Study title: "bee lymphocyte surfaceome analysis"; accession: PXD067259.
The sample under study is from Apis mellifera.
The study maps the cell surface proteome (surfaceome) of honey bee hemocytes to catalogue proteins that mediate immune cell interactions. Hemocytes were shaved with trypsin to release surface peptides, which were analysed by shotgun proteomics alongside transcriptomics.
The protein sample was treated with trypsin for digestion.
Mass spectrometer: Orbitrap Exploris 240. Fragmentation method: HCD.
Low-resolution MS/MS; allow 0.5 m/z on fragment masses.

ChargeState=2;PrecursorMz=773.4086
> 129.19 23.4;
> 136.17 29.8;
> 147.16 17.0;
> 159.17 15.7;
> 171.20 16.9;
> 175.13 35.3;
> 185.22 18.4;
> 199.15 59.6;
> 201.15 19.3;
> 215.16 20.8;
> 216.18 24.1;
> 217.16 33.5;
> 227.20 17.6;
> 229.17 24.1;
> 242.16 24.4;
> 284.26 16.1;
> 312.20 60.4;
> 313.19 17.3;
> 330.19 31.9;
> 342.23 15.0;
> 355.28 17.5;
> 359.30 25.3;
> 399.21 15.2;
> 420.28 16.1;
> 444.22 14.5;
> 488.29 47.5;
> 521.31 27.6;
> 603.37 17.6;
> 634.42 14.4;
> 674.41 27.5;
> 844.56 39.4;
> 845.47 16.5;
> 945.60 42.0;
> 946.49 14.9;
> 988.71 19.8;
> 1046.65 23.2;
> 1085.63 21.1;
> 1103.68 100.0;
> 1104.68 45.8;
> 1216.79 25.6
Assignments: 175.13 is y1, 199.15 is b2-H2O, 217.16 is b2, 312.20 is b3-H2O, 330.19 is b3, 342.23 is y3-NH3, 359.30 is y3, 488.29 is y4, 603.37 is y5, 674.41 is y6, 844.56 is y8, 845.47 is y8 M+1, 945.60 is y9, 946.49 is y9 M+1, 1046.65 is y10, 1085.63 is y11-H2O, 1103.68 is y11, 1104.68 is y11 M+1, 1216.79 is y12
Top candidate: ESLLGTTGLADEALR
Assignment confidence: 99%
Chemical formula: C65H112N18O25 | Theoretical neutral mass: 1544.8046 Da | Error: -1.3 ppm | Share of listed intensity explained: 62% | Bond coverage: 11 of 14 | Observed mass: 1544.803 Da | Residues the ladder does not order: E1-S2, G8-L9, A13-L14